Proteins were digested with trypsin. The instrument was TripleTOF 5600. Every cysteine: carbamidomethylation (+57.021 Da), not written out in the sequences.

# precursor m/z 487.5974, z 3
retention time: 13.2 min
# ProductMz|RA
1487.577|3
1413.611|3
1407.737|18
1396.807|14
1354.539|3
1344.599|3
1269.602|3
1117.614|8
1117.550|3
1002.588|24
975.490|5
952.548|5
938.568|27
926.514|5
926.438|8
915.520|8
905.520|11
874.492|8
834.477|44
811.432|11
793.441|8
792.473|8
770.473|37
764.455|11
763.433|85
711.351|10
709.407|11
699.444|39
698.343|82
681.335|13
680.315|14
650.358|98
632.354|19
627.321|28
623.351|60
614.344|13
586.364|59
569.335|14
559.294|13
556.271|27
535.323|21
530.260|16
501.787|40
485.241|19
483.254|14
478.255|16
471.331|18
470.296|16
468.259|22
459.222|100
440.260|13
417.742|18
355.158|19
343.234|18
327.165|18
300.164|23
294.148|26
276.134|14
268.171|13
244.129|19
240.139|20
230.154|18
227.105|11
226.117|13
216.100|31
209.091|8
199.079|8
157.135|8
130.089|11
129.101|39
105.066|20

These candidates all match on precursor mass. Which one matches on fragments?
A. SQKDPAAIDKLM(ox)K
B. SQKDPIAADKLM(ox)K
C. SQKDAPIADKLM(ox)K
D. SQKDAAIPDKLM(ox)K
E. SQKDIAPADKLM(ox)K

A, namely SQKDPAAIDKLM(ox)K. How many b and y ions match? 18 for A, 13 for B, 15 for C, 12 for D and 11 for E.

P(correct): 99%
Interpreted peaks: y1-H2O = 129.101, y1-NH3 = 130.089, b2 = 216.100, int(KD) = 244.129, y4++ = 268.171, y2 = 294.148, b3-NH3 = 327.165, y3-CH4SO = 343.234, y7++ = 417.742, b4 = 459.222, int(IDKL) = 470.296, y4-CH4SO = 471.331, y9++ = 501.787, y4 = 535.323, b5 = 556.271, y10++ = 559.294, y11-H2O++ = 614.344, y11++ = 623.351, b6 = 627.321, y5-H2O = 632.354, y5 = 650.358, b7 = 698.343, y6-CH4SO = 699.444, y6 = 763.433, b8 = 811.432, y7 = 834.477, y8 = 905.520, y9-CH4SO = 938.568, y10 = 1117.614